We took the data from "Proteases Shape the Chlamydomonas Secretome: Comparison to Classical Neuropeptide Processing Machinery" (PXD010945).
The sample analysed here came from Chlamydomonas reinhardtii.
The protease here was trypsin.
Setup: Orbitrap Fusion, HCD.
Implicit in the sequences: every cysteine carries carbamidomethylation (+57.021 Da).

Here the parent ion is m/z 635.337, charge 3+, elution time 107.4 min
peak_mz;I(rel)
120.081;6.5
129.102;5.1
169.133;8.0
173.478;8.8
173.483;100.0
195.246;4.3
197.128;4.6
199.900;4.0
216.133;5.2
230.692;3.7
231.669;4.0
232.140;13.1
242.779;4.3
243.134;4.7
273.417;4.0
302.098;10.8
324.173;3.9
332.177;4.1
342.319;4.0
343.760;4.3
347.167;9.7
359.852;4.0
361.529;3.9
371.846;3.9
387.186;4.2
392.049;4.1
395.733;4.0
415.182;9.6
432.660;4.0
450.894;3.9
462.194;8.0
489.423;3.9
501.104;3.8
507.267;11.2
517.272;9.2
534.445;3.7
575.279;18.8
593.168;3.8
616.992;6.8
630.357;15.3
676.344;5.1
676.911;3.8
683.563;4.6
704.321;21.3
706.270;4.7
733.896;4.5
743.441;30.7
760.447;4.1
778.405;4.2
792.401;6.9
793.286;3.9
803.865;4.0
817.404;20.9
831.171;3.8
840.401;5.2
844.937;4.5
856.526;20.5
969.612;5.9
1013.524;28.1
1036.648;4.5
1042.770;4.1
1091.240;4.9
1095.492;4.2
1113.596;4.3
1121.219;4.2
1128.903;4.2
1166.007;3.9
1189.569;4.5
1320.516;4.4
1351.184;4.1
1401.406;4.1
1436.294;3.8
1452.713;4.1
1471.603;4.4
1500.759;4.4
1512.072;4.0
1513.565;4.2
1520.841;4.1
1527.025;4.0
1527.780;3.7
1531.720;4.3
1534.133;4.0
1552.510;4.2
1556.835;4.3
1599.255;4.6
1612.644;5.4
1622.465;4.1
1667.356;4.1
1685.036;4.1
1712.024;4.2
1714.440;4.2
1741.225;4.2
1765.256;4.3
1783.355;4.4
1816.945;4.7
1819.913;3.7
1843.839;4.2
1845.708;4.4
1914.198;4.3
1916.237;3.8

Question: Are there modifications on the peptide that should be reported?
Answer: No, nothing to report.

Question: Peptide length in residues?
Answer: Length: 17 residues.

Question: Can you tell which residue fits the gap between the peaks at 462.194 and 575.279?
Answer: Between the peaks lies a gap of 113.085, matching leucine or isoleucine (L/I), for which the residue mass is 113.084.

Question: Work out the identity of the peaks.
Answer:
y2 +GR	232.140
y3 +D	347.167
y4 +D	462.194
y5 +L	575.279
y6 +E	704.321
y7 +L	817.404
y9 +PV	1013.524
y9^2	507.267
y15^2	844.937
y16 +K	1816.945
b2 +SK	216.133
b7	792.401
imm F	120.081

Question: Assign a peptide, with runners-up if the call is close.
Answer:
#1 SKFPFGQVPVLELDDGR, probability 0.99

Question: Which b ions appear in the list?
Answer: b2 and b7.

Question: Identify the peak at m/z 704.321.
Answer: m/z 704.321 is labelled y6, which refers to the last 6 residues (ELDDGR), charge 1+.